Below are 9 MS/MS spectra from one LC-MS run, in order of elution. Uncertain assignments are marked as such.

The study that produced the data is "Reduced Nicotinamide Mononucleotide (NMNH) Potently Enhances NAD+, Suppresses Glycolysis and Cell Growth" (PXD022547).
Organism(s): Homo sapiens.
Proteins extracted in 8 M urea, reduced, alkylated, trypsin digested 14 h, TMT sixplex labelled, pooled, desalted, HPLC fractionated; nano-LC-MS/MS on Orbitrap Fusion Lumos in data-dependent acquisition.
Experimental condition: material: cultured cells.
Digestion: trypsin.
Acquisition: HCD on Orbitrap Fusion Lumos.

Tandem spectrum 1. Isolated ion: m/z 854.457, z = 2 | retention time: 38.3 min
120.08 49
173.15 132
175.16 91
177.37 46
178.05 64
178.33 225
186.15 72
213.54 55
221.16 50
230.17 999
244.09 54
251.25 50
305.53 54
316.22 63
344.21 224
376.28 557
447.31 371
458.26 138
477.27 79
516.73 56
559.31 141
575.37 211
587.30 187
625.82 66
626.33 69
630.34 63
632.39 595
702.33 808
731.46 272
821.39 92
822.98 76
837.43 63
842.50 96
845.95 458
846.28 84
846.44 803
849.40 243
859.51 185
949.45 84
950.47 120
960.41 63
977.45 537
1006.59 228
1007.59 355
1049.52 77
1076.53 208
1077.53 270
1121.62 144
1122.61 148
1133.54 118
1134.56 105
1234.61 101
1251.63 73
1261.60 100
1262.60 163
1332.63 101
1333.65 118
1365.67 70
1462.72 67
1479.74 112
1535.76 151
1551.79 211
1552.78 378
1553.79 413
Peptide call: [+229.1629]-NNEDFQVGQAK[+229.1629]
ID confidence: near certain
Elemental formula: C68[13C]8H120N18[15N]2O24
Source protein: Transketolase (TKT, P29401)
Position in protein: 483-493
Specificity: one end was not made by the enzyme
Labelled peaks: 376.28 is y1; 447.31 is y2; 575.37 is y3; 632.39 is y4; 731.46 is y5; 859.51 is y6; 1006.59 is y7; 1121.62 is y8; 344.21 is b1; 458.26 is b2; 587.30 is b3; 702.33 is b4; 849.40 is b5; 977.45 is b6; 1076.53 is b7; 1133.54 is b8; 1261.60 is b9; 1332.63 is b10; 842.50 is y6-NH3; 960.41 is b6-NH3; 316.22 is a1; 559.31 is a3; 845.95 is p-NH3 2+; 244.09 is int NE; 120.08 is Imm-F; 230.17 is cleaved tag; 846.44 is p-NH3 2+ isotope; 1077.53 is b7 isotope; 1122.61 is y8 isotope

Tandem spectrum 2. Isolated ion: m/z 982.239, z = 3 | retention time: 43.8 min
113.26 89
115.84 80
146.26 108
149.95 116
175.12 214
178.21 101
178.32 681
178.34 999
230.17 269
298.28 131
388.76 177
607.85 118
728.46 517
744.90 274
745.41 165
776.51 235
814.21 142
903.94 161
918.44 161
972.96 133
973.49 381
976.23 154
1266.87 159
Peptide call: [+229.1629]-GK[+229.1629]K[+229.1629]PIEDPANDTVDFPK[+229.1629]R isolated at M+1
ID confidence: toss-up
Labelled peaks: 175.12 is y1; 776.51 is y4; 388.76 is y4 2+; 744.90 is y11 2+; 728.46 is b7 2+; 976.23 is p-NH3 3+; 230.17 is cleaved tag

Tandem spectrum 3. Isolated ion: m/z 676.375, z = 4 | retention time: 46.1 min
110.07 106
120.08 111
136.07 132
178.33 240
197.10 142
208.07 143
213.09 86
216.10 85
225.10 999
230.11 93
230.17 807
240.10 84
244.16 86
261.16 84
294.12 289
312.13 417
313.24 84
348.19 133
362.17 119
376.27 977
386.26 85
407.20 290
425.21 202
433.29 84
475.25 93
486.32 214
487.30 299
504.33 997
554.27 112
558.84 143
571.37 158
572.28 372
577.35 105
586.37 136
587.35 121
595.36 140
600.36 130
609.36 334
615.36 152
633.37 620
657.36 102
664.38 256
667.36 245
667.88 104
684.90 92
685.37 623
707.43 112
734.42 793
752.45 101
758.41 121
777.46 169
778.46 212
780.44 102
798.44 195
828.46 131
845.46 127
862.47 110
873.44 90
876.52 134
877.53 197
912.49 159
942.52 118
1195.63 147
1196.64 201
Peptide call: SHSIFLINVK[+229.1629]QENTQTEQK[+229.1629]
ID confidence: near certain
Elemental formula: C113[13C]8H198N30[15N]2O37
Source protein: Kinesin-1 heavy chain (KIF5B, P33176)
Position in protein: 204-222
Labelled peaks: 376.27 is y1; 504.33 is y2; 633.37 is y3; 734.42 is y4; 862.47 is y5; 225.10 is b2; 312.13 is b3; 425.21 is b4; 572.28 is b5; 685.37 is b6; 798.44 is b7; 912.49 is b8; 684.90 is b10 2+; 486.32 is y2-H2O; 487.30 is y2-NH3; 244.16 is y2-NH3 2+; 615.36 is y3-H2O; 845.46 is y5-NH3; 294.12 is b3-H2O; 407.20 is b4-H2O; 554.27 is b5-H2O; 780.44 is b7-H2O; 197.10 is a2; 657.36 is a6; 216.10 is int NT; 230.11 is int TQ; 261.16 is int IF; 348.19 is int SIF; 571.37 is int NVK[+229.1629]; 110.07 is Imm-H; 120.08 is Imm-F; 230.17 is cleaved tag

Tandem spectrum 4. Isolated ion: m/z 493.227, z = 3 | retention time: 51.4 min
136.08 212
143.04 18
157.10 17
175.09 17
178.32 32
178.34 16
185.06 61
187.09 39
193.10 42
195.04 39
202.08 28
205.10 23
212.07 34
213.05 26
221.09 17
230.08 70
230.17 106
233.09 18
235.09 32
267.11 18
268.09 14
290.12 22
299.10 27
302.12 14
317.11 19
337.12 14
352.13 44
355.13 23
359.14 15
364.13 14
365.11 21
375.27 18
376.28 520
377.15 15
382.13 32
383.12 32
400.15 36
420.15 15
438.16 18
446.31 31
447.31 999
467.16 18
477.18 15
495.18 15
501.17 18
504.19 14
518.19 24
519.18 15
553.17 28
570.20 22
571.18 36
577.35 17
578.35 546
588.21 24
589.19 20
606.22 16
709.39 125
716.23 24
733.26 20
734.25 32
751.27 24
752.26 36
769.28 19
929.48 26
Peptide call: DNSTMGYMMAK[+229.1629]
ID confidence: near certain
Elemental formula: C58[13C]4H101N14[15N]O20S3
Labelled peaks: 376.28 is y1; 447.31 is y2; 578.35 is y3; 709.39 is y4; 929.48 is y6; 230.08 is b2; 317.11 is b3; 606.22 is b6; 769.28 is b7; 212.07 is b2-H2O; 213.05 is b2-NH3; 299.10 is b3-H2O; 400.15 is b4-H2O; 588.21 is b6-H2O; 589.19 is b6-NH3; 751.27 is b7-H2O; 752.26 is b7-NH3; 202.08 is a2; 193.10 is int GY-CO; 205.10 is int TM-CO; 221.09 is int GY; 233.09 is int TM; 290.12 is int TMG; 352.13 is int MGY; 377.15 is int STMG; 136.08 is Imm-Y; 230.17 is cleaved tag

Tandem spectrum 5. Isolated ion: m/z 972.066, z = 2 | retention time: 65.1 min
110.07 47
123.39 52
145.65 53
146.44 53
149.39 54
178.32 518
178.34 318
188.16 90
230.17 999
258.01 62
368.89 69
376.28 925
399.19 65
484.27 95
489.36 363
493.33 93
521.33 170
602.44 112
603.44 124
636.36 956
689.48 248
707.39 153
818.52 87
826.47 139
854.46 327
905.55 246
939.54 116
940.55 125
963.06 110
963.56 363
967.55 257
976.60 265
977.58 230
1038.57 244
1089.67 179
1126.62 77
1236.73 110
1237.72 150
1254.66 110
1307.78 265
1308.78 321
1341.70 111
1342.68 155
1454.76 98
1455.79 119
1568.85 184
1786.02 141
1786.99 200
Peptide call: K[+229.1629]YDAFLASESLIK[+229.1629]
ID confidence: very likely
Alternatives: [+229.1629]-KYDAFLASESLIK[+229.1629] [long shot]
The site of the modification is ambiguous.
Elemental formula: C85[13C]8H149N17[15N]2O25
Source protein: Large ribosomal subunit protein uL1 (RPL10A, P62906)
Position in protein: 106-118
Labelled peaks, taking the likeliest candidate: 376.28 is y1; 489.36 is y2; 602.44 is y3; 689.48 is y4; 818.52 is y5; 905.55 is y6; 976.60 is y7; 1089.67 is y8; 1236.73 is y9; 1307.78 is y10; 521.33 is b2; 636.36 is b3; 707.39 is b4; 854.46 is b5; 967.55 is b6; 484.27 is b6 2+; 1038.57 is b7; 1254.66 is b9; 1341.70 is b10; 1454.76 is b11; 1568.85 is y12-NH3; 493.33 is a2; 963.06 is p-H2O 2+; 963.56 is p-NH3 2+; 230.17 is cleaved tag; 1237.72 is y9 isotope; 1308.78 is y10 isotope

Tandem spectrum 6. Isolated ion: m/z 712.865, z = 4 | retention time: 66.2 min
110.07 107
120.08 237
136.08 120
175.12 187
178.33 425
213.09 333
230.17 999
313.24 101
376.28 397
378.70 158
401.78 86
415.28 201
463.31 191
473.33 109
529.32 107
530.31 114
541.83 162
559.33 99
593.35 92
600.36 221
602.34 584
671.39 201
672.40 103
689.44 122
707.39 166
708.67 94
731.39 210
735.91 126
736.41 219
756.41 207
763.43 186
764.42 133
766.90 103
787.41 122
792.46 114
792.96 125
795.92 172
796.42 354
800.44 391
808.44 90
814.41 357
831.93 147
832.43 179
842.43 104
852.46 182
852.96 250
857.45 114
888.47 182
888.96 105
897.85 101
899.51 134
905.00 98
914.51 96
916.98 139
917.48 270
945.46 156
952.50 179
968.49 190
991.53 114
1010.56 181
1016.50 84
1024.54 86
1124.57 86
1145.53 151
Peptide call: [+229.1629]-AVEAAELC[+57.0215]LEQN[+0.9840]NK[+229.1629]TEVWER
ID confidence: long shot
Alternatives: [+229.1629]-AVEAAELC[+57.0215]LEQNN[+0.9840]K[+229.1629]TEVWER [long shot]; [+229.1629]-AVEAAELC[+57.0215]LEQNNK[+229.1629]TEVWER isolated at M+1 [long shot]; [+229.1629]-AVEAAELC[+57.0215]LEQ[+0.9840]NNK[+229.1629]TEVWER [long shot]
Either deamidation, or the instrument picked a heavier isotope.
Labelled peaks, taking the likeliest candidate: 175.12 is y1; 831.93 is y11 2+; 888.47 is y12 2+; 968.49 is y13 2+; 529.32 is b3; 600.36 is b4; 671.39 is b5; 800.44 is b6; 1016.50 is y14-NH3 2+; 230.17 is cleaved tag; 832.43 is y11 2+ isotope

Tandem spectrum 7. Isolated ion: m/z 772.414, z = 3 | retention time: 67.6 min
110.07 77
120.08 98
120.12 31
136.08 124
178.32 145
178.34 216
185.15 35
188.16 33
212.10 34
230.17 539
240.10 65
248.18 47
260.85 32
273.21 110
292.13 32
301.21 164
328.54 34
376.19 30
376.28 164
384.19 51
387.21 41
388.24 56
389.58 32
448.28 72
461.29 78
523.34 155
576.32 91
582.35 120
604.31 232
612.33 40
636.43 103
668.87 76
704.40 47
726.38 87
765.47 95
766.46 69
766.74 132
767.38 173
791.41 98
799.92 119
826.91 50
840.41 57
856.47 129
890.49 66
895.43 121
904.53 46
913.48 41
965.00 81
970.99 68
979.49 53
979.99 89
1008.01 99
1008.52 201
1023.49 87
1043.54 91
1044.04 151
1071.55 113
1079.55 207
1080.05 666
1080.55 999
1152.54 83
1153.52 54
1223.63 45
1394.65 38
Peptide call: [+229.1629]-ASSEYQQELERELFK[+229.1629]
ID confidence: near certain
Elemental formula: C97[13C]8H165N23[15N]2O33
Source protein: ATP synthase peripheral stalk subunit F6, mitochondrial (ATP5PF, P18859)
Position in protein: 63-77
Specificity: one end was not made by the enzyme
Labelled peaks: 376.28 is y1; 523.34 is y2; 636.43 is y3; 765.47 is y4; 461.29 is y5 2+; 582.35 is y7 2+; 856.47 is y11 2+; 1008.01 is y14 2+; 301.21 is b1; 388.24 is b2; 604.31 is b4; 767.38 is b5; 895.43 is b6; 1023.49 is b7; 1152.54 is b8; 1394.65 is b10; 840.41 is b12 2+; 904.53 is y5-NH3; 273.21 is a1; 766.74 is p-NH3 3+; 120.08 is Imm-F; 136.08 is Imm-Y; 230.17 is cleaved tag

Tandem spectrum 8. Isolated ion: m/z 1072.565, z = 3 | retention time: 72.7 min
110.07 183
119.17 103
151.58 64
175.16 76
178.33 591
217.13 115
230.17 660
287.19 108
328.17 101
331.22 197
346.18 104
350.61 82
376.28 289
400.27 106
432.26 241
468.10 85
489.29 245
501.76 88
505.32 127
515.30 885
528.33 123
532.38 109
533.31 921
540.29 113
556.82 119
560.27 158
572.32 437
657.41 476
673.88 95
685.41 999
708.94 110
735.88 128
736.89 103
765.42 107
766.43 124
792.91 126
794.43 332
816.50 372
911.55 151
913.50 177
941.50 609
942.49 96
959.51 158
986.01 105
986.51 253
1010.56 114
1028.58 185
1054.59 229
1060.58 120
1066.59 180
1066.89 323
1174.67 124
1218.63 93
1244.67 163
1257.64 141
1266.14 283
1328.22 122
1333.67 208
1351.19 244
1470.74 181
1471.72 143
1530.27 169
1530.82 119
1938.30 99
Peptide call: [+229.1629]-GLDGIPFTVDATSQIHC[+57.0215]IEDFHRK[+229.1629] isolated at M+1
ID confidence: near certain
Elemental formula: C137[13C]8H226N36[15N]2O42S
Source protein: Thyroid receptor-interacting protein 6 (TRIP6, Q15654)
Position in protein: 371-394
Labelled peaks: 376.28 is y1; 532.38 is y2; 816.50 is y4; 1060.58 is y6; 1333.67 is y8; 1470.74 is y9; 735.88 is y9 2+; 986.01 is y14 2+; 287.19 is b1; 400.27 is b2; 515.30 is b3; 572.32 is b4; 685.41 is b5; 1244.67 is b10; 941.50 is b16 2+; 657.41 is a5; 328.17 is int PFT-H2O; 346.18 is int PFT; 560.27 is int PFTVD; 110.07 is Imm-H; 230.17 is cleaved tag; 986.51 is y14 2+ isotope

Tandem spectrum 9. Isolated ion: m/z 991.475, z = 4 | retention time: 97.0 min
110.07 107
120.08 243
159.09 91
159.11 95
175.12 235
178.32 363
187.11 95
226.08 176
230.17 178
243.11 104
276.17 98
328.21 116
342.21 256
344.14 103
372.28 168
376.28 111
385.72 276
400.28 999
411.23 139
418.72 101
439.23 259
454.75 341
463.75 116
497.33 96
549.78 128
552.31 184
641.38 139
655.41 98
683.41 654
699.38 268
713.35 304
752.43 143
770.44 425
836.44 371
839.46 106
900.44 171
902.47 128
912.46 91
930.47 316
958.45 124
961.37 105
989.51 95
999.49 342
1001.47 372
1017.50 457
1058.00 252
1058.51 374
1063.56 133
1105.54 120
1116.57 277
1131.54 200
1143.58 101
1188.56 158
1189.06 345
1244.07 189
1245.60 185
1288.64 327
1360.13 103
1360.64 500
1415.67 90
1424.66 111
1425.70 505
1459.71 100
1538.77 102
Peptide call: [+229.1629]-GLPWSC[+57.0215]SVEDVQNFLSDC[+57.0215]TIHD[-18.0106]GAAGVHFIYTR
ID confidence: very likely
Elemental formula: C173[13C]4H261N46[15N]O53S2
Source protein: Heterogeneous nuclear ribonucleoprotein F (HNRNPF, P52597)
Position in protein: 17-49
Labelled peaks: 175.12 is y1; 276.17 is y2; 439.23 is y3; 552.31 is y4; 699.38 is y5; 836.44 is y6; 418.72 is y6 2+; 1063.56 is y9; 1288.64 is y12; 1425.70 is y13; 713.35 is y13 2+; 1538.77 is y14; 900.44 is y16 2+; 1001.47 is y18 2+; 1058.00 is y19 2+; 1131.54 is y20 2+; 1188.56 is y21 2+; 400.28 is b2; 497.33 is b3; 683.41 is b4; 770.44 is b5; 930.47 is b6; 1017.50 is b7; 1116.57 is b8; 1245.60 is b9; 1360.64 is b10; 1459.71 is b11; 1244.07 is y22-NH3 2+; 752.43 is b5-H2O; 912.46 is b6-H2O; 999.49 is b7-H2O; 372.28 is a2; 655.41 is a4; 902.47 is a6; 989.51 is a7; 159.11 is int SV-CO; 187.11 is int SV; 226.08 is int D[-18.0106]GA; 243.11 is int QN; 344.14 is int VED; 110.07 is Imm-H; 120.08 is Imm-F; 159.09 is Imm-W; 230.17 is cleaved tag; 1058.51 is y19 2+ isotope; 1189.06 is y21 2+ isotope